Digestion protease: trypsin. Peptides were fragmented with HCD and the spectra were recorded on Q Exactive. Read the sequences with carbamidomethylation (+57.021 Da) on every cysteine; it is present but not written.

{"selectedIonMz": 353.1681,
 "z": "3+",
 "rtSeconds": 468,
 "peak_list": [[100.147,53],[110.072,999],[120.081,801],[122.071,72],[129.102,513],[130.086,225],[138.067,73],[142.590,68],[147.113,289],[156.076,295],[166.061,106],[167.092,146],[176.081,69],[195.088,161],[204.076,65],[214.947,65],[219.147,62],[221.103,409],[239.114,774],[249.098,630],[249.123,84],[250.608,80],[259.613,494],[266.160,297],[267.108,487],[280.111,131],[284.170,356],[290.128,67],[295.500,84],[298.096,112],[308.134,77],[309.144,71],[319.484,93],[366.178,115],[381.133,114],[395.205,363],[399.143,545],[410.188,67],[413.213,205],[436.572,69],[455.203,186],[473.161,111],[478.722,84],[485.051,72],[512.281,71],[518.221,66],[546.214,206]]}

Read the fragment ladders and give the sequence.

Precursor m/z 353.1681 at 3+ works out to 1056.482 Da neutral mass.

Series: y; read from: C-terminus; start: water plus a proton (19.018):
y1 147.113: +128.095 = K
y2 284.170: +137.057 = H
y3 413.213: +129.043 = E
y4 512.281: +99.068 = V
The last y ion falls 545.21 short of MH+, which corresponds to unidentified residues

b series, read from the N-terminus, beginning at a proton (1.007):
b2 239.114: +238.107 = a gap that may be H + T (this step gives no order)
b3 399.143: +160.029 = C(+57.02)
b4 546.214: +147.071 = F

What the steps support is <gap 238.107>CFVEHK; they leave the rest open.

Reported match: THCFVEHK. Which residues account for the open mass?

The gap of 238.107 is TH, calculated 238.107.
The whole peptide comes to 1056.481 Da, against 1056.482 measured.

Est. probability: 99%
Assignments: 110.072 (imm(H)), 120.081 (imm(F)), 129.102 (y1-H2O), 130.086 (y1-NH3), 142.590 (y2++), 147.113 (y1), 221.103 (b2-H2O), 239.114 (b2), 249.098 (internal EH-H2O), 266.160 (y2-H2O), 267.108 (internal EH), 284.170 (y2), 298.096 (internal HC), 319.484 (y7+++), 366.178 (internal VEH), 381.133 (b3-H2O), 395.205 (y3-H2O), 399.143 (b3), 410.188 (y6++), 413.213 (y3), 478.722 (y7++), 512.281 (y4), 546.214 (b4)